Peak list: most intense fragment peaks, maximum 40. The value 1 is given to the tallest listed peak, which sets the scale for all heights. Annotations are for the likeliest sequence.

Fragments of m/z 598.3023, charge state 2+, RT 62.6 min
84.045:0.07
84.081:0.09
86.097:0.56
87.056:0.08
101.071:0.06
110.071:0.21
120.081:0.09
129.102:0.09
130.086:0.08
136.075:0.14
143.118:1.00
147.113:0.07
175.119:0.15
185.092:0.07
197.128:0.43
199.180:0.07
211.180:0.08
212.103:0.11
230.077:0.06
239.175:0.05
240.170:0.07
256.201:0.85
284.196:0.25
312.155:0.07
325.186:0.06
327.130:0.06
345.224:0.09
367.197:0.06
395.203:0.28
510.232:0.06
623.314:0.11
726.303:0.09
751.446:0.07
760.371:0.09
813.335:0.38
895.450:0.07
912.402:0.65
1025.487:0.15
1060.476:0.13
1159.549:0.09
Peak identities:
175.119  y1
395.203  y3
510.232  y4
726.303  y6
813.335  y7
912.402  y8
1025.487  y9
284.196  b2
143.118  a1
256.201  a2
84.045  Imm-E-H2O
86.097  Imm-L/I
136.075  Imm-Y
Suggested sequence: [Carbamidomethyl]-LLVSSEDYGR, 0.85
Precursor error: +1.7 ppm
Matched intensity: 64%
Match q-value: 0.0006
From protein: Spectrin alpha chain, non-erythrocytic 1 (Sptan1, P16546)
Protein positions: 1785-1794

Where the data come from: Organism(s): Mus musculus. The protein sample was treated with trypsin for digestion. Measured on Q Exactive Plus (HCD).